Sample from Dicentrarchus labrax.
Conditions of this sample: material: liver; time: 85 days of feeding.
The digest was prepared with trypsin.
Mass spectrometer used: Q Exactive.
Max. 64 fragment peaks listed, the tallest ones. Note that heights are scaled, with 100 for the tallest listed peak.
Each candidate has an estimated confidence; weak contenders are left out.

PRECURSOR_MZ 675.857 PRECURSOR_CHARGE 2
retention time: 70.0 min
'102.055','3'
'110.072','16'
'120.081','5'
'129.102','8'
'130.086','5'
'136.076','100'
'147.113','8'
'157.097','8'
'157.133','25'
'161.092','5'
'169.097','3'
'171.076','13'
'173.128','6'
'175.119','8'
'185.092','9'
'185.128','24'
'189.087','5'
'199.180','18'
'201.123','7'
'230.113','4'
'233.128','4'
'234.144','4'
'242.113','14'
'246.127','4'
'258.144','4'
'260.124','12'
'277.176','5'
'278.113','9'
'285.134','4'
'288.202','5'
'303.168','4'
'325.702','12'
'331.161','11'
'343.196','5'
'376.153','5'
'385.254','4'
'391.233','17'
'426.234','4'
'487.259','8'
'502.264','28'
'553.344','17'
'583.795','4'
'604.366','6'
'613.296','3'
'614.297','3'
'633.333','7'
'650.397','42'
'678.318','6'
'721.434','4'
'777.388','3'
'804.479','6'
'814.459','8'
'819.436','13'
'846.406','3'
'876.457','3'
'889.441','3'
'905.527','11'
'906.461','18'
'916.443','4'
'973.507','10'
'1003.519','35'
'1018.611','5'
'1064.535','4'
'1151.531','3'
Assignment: ALYPSSVNQPFK [firm, 99%]
Bond coverage: 7 of 11
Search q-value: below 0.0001
Protein: Unconventional myosin-Ib (myo1b, A0A8C4HEV1)
Stretches of unproven order: A1-L2, S6-V7, N8-Q9, P10-F11
Ions assigned:
* 136.076 = immonium Y
* 1003.519 = y9
* 502.264 = y9(2+)
* 157.133 = a2
* 185.128 = b2
* 906.461 = y8
* 391.233 = y3
* 819.436 = y7
* 185.092 = internal-PS
* 129.102 = y1-H2O
* 147.113 = y1
* 157.097 = internal-PS-CO
* 633.333 = y5
* 130.086 = y1-NH3
* 120.081 = immonium F
* 583.795 = y10(2+)
* 613.296 = internal-PSSVNQ
* 889.441 = y8-NH3